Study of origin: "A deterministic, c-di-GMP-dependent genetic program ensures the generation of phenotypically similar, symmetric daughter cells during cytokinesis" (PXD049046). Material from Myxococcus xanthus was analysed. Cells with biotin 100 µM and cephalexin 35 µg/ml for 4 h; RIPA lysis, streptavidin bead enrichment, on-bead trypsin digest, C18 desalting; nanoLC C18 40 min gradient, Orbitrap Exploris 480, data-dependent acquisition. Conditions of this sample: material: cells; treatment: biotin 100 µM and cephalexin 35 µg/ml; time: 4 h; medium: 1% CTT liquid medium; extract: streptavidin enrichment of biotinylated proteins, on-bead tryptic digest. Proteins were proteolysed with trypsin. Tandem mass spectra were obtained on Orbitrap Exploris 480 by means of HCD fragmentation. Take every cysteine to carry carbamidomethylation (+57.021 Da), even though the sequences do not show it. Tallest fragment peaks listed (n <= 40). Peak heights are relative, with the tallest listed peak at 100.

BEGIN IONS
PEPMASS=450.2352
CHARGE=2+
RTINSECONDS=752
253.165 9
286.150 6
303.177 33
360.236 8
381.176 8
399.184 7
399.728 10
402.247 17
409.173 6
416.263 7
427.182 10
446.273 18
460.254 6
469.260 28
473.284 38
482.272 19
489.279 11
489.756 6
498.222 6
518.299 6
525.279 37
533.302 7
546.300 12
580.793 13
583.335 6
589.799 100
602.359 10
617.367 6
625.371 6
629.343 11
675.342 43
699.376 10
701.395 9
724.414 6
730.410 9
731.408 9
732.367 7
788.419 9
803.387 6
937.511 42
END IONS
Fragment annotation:
303.177,y3 +AGR
402.247,y4 +V
473.284,y5 +A
788.419,y8 +ESV
427.182,b4
498.222,b5 +A
286.150,y3-NH3
409.173,b4-H2O
Call: [-17.0265]-QESVAVAGR
Confidence: 90%
Formula: C37H62N12O14
Calculated mass: 898.4508 Da
Explained intensity: 20%
Taxon: Myxococcus xanthus
Measured neutral mass: 898.456 Da